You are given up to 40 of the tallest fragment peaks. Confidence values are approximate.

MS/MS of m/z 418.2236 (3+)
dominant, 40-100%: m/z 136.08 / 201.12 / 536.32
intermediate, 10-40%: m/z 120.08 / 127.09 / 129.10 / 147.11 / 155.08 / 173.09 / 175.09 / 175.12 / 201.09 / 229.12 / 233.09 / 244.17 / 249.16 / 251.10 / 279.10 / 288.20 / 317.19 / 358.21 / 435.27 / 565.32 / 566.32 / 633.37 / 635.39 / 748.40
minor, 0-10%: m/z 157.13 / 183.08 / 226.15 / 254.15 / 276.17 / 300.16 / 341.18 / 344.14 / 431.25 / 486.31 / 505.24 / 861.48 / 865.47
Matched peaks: 147.11 -> y1; 244.17 -> y2; 358.21 -> y3; 486.31 -> y4; 633.37 -> y5; 317.19 -> y5^2; 748.40 -> y6; 861.48 -> y7; 431.25 -> y7^2; 129.10 -> y1-H2O; 226.15 -> y2-H2O; 341.18 -> y3-NH3; 249.16 -> a2; 344.14 -> int DLD; 505.24 -> int DFKN; 120.08 -> imm. F; 136.08 -> imm. Y
Suggested sequence: LYDLDFKNPK
Probability correct: 99%
Mods: none
Molecular formula: C59H89N13O17
Calculated monoisotopic mass: 1251.6499 Da
Matched intensity: 46%
Backbone bonds with an ion: 7 of 9

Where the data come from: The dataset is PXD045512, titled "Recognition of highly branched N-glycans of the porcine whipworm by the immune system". Organism of origin: Trichuris suis. Proteins were proteolysed with trypsin. Mass spectrometer used: Q Exactive.